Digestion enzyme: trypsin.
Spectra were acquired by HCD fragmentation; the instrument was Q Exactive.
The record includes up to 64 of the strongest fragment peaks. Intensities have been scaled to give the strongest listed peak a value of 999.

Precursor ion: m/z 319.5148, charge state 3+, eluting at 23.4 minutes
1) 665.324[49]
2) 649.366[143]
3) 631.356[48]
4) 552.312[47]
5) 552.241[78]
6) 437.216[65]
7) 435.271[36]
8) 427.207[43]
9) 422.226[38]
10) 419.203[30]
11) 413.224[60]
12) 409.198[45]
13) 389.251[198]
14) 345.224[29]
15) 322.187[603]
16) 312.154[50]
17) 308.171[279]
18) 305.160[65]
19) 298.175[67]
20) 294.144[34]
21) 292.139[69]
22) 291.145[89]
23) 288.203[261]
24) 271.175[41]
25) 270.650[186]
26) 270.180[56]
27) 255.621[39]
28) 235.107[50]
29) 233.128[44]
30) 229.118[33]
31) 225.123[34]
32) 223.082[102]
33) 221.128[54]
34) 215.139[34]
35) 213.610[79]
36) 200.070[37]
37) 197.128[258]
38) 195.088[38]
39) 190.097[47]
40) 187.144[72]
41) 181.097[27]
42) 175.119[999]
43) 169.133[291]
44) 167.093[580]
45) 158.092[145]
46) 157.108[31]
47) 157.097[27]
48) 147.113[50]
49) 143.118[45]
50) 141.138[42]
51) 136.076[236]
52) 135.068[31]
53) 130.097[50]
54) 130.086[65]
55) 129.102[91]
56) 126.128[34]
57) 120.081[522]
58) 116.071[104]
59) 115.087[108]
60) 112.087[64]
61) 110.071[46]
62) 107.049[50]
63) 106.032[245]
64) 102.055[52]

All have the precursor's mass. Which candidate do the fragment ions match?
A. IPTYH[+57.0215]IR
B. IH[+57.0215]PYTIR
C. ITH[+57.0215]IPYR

Candidate B.

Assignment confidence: high, 85%
Also possible: [+57.0215]-IHPYTIR - very low, 5%
Peak assignments, taking the likeliest candidate: 175.12 y1; 288.20 y2; 389.25 y3; 552.31 y4; 649.37 y5; 422.23 y6 2+; 308.17 b2; 157.11 y1-H2O; 158.09 y1-NH3; 271.18 y2-NH3; 631.36 y5-H2O; 413.22 y6-H2O 2+; 110.07 Imm-H; 112.09 Imm-R-NH3; 136.08 Imm-Y